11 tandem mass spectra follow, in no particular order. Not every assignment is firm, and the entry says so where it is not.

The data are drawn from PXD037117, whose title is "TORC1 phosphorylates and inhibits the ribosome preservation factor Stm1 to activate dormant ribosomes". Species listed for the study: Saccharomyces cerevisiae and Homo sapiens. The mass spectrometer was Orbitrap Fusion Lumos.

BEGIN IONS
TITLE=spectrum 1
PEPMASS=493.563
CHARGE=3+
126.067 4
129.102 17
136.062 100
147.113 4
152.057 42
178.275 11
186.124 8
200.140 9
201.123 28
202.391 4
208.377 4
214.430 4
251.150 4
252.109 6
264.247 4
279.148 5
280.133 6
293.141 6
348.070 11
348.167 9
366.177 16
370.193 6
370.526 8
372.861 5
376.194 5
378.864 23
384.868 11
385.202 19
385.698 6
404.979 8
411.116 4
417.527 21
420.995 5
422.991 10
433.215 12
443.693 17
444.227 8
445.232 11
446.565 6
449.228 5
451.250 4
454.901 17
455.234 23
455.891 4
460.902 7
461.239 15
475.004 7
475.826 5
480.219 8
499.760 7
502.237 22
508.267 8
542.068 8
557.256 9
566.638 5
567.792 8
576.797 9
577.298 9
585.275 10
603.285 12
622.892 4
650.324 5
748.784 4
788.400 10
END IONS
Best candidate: DIHNIGKTS[Phospho]GGGSR
Conf.: high
Not ruled out: DIHNIGKT[Phospho]SGGGSR (very low)
Assigned peaks for the leading candidate: a2 at 201.123, y6-H3PO4 at 502.237, y12^3+ at 417.527, y9^2+ at 443.693, b3 at 366.177, y7-H3PO4 at 603.285, y5 at 433.215, y9-H3PO4 at 788.400, y11^2+ at 557.256, y12-H3PO4^2+ isotope at 577.298, b3-H2O at 348.167, y12-H3PO4^2+ at 576.797, b4 at 480.219, y11-H3PO4^2+ at 508.267, precursor-H3PO4^3+ at 460.902, y4 at 376.194, b6 at 650.324, y10-H3PO4^2+ at 451.250

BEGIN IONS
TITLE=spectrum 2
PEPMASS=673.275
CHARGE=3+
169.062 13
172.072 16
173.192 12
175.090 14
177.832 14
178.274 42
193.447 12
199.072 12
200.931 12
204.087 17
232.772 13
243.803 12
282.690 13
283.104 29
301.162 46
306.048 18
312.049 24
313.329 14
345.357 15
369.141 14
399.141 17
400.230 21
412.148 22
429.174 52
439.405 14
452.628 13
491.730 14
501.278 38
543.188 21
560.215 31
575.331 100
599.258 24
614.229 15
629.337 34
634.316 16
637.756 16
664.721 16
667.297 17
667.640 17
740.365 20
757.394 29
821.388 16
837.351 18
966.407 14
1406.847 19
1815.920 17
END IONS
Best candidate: unassigned

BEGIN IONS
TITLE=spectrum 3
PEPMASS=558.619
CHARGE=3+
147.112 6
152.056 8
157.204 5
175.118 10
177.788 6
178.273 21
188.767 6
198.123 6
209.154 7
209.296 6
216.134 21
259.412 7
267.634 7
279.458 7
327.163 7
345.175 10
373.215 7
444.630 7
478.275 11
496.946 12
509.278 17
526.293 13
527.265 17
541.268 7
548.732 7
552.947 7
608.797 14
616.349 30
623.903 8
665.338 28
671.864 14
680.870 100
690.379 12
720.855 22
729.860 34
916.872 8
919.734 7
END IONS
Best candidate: SKELYPLRS[Phospho]FPTR
Conf.: high
Not ruled out: SKELYPLRSFPT[Phospho]R (very low)
Assigned peaks for the leading candidate: y11-H3PO4^2+ at 680.870, y11^2+ at 729.860, y10-H3PO4^2+ at 616.349, y10^2+ at 665.338, y11-H2O^2+ at 720.855, b2 at 216.134, y8^2+ at 527.265, y9^2+ at 608.797, y8-H3PO4^2+ at 478.275, y1 at 175.118, b3 at 345.175, precursor-NH3^3+ at 552.947, y3 at 373.215, b3-H2O at 327.163, b2-H2O at 198.123

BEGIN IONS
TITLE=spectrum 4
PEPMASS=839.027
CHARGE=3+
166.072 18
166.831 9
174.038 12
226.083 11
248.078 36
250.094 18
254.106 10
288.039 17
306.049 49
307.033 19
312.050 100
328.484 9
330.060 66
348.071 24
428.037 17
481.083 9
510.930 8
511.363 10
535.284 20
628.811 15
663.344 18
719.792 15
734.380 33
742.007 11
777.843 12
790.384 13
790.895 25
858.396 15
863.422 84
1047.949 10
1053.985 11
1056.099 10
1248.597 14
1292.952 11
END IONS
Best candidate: unknown

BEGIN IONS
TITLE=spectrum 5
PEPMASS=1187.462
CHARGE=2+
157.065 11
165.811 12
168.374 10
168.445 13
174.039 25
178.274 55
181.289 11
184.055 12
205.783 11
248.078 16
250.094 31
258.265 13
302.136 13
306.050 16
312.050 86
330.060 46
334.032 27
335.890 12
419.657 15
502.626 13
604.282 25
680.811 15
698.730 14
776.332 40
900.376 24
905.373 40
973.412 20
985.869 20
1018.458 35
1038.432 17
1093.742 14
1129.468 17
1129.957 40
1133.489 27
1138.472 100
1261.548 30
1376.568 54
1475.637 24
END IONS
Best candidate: none found

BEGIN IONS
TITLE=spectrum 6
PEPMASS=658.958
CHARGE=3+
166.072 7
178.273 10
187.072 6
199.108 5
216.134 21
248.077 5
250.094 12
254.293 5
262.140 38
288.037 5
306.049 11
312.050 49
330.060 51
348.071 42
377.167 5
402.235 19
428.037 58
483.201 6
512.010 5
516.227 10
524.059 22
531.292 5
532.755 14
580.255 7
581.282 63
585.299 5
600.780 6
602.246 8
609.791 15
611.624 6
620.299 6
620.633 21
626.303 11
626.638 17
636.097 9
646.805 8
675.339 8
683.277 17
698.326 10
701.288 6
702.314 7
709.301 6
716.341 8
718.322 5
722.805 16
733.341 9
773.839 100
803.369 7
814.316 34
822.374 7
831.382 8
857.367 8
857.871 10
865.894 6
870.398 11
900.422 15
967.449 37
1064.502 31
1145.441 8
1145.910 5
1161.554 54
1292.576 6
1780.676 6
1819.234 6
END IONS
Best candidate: SKTS[Phospho]AQMPPPHENIDDK
Conf.: low
Not ruled out: SKT[Phospho]SAQMPPPHENIDDK (low)
Assigned peaks for the leading candidate: y10^2+ at 581.282, y10 at 1161.554, y2 at 262.140, y8 at 967.449, b7 at 814.316, y9 at 1064.502, b2 at 216.134, b6 at 683.277, precursor-H3PO4^3+ isotope at 626.638, y9^2+ at 532.755, precursor-H3PO4^3+ at 626.303, y7 at 870.398, b15^2+ isotope at 857.871, y6 at 733.341, b7-H3PO4 at 716.341, b15^2+ at 857.367, y15-H3PO4^2+ at 831.382, y11^2+ at 646.805, y12-NH3^2+ at 702.314, b16-H3PO4^2+ at 865.894, y3 at 377.167, b6-H3PO4 at 585.299, b2-NH3 at 199.108

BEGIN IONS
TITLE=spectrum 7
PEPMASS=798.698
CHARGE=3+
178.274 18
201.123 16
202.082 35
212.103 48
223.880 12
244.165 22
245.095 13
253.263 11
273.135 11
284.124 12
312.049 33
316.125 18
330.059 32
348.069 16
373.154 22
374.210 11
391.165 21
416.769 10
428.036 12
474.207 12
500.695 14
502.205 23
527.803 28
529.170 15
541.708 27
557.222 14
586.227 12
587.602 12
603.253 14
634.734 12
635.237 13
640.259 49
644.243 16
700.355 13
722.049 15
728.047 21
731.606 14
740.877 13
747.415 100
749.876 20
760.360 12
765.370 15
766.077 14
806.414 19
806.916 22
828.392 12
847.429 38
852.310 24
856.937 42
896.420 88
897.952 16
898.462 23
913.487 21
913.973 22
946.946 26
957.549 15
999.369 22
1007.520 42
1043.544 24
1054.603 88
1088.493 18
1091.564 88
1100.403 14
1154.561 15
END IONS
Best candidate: no reliable match

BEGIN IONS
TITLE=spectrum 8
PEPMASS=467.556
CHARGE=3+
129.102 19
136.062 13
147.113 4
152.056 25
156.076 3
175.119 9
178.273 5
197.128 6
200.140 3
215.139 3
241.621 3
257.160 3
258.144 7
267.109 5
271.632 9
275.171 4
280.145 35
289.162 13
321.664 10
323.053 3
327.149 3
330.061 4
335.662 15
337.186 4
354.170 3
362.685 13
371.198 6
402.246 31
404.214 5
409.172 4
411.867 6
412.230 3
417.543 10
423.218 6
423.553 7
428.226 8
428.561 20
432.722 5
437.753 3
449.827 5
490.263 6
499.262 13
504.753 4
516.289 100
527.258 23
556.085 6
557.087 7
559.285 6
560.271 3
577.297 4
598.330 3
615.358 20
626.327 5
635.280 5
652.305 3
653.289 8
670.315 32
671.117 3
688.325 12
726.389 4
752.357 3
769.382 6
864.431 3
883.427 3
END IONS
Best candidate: KTSSS[Phospho]SQVNLNR
Conf.: low
Not ruled out: KTSSSS[Phospho]QVNLNR (low); KTSS[Phospho]SSQVNLNR (very low)
Assigned peaks for the leading candidate: y4 at 516.289, y3 at 402.246, y5 at 615.358, y2 at 289.162, y4-NH3 at 499.262, b7-H3PO4 at 688.325, y1 at 175.119, b4 at 404.214, y6-NH3 at 726.389, y5-NH3 at 598.330, b6-H3PO4 at 560.271

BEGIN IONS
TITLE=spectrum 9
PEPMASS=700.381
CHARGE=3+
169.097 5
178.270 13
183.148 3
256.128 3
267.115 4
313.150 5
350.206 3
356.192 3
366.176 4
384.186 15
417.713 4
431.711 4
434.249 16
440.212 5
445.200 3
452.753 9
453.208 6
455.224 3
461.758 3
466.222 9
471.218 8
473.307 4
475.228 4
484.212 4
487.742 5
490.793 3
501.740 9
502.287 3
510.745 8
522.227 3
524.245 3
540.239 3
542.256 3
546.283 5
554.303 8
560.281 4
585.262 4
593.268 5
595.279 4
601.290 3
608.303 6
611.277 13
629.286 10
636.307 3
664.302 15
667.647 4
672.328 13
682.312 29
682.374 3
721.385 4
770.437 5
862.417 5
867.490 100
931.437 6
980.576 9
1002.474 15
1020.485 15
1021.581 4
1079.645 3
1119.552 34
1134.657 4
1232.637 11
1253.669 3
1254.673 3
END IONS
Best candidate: IRQSS[Phospho]PLSAVIPAPENVLK
Conf.: moderate
Not ruled out: IRQS[Phospho]SPLSAVIPAPENVLK (very low)
Assigned peaks for the leading candidate: y8 at 867.490, b10 at 1119.552, y8^2+ at 434.249, b9 at 1020.485, b9-H2O at 1002.474, b11 at 1232.637, y9 at 980.576, b8-H2O^2+ at 466.222, b9-H2O^2+ at 501.740, b5-H3PO4 at 554.303, b9^2+ at 510.745, b8-H2O at 931.437, b11-NH3^2+ at 608.303, b7 at 862.417, y7 at 770.437, PENV internal at 440.212, PA internal at 169.097, b10^2+ at 560.281, b10-H3PO4 at 1021.581, b7^2+ at 431.711, b8^2+ at 475.228, y4 at 473.307, b11-H3PO4 at 1134.657, y9^2+ at 490.793, y10 at 1079.645, b9-H3PO4^2+ at 461.758, y6^2+ at 350.206, y6-NH3 at 682.374

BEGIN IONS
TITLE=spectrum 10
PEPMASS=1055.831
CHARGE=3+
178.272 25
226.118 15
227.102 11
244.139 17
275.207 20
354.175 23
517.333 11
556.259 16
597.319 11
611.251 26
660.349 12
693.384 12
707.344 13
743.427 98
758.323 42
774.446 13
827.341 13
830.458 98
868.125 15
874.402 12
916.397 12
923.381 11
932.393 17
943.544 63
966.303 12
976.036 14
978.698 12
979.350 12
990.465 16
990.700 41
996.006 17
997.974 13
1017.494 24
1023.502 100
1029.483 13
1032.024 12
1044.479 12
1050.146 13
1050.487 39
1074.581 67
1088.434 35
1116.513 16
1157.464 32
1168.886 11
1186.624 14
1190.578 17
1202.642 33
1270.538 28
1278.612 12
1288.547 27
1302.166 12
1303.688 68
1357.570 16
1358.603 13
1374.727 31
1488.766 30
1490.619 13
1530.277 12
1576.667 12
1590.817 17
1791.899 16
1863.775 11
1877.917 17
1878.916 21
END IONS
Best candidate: RSS[Phospho]SLFSNESISNSTNATQMLSPEEIKK
Conf.: low
Not ruled out: RSSS[Phospho]LFSNESISNSTNATQMLSPEEIKK (very low); RS[Phospho]SSLFSNESISNSTNATQMLSPEEIKK (very low)
Assigned peaks for the leading candidate: y6 at 743.427, y7 at 830.458, y11 at 1303.688, y9 at 1074.581, y8 at 943.544, b6 at 758.323, precursor-NH3^3+ isotope at 1050.487, b9 at 1088.434, y10 at 1202.642, b10-H2O at 1157.464, y12 at 1374.727, y13 at 1488.766, b11-H2O at 1270.538, b11 at 1288.547, b5 at 611.251, y17 isotope at 1878.916, y2 at 275.207, b2 at 244.139, y17 at 1877.917, y18^2+ at 996.006, b11-H3PO4 at 1190.578, b9-H3PO4 at 990.465, b12-H2O at 1357.570, precursor-NH3^3+ at 1050.146, b7-H2O at 827.341, b14 at 1576.667, b6-H3PO4 at 660.349, b17-NH3^2+ at 923.381, PE internal at 227.102, PEEIK internal at 597.319, y4 at 517.333

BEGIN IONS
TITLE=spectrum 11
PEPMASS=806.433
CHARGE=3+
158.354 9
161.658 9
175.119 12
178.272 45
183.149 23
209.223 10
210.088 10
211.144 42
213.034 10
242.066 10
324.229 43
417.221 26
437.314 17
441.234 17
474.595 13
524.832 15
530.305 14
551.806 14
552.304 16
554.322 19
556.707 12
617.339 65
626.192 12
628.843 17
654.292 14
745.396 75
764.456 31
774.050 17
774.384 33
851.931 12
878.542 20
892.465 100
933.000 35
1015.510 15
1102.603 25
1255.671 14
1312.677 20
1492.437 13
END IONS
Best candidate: IPIIPTELIGTS[Phospho]PLFQSIQNR
Conf.: moderate
Not ruled out: IPIIPTELIGT[Phospho]SPLFQSIQNR (very low)
Assigned peaks for the leading candidate: y7 at 892.465, y6 at 745.396, y5 at 617.339, b3 at 324.229, b2 at 211.144, b7 at 764.456, y3 at 417.221, y9 at 1102.603, a2 at 183.149, PTELI internal at 554.322, IPTE internal at 441.234, b4 at 437.314, y9^2+ isotope at 552.304, y9^2+ at 551.806, y4 at 530.305, y1 at 175.119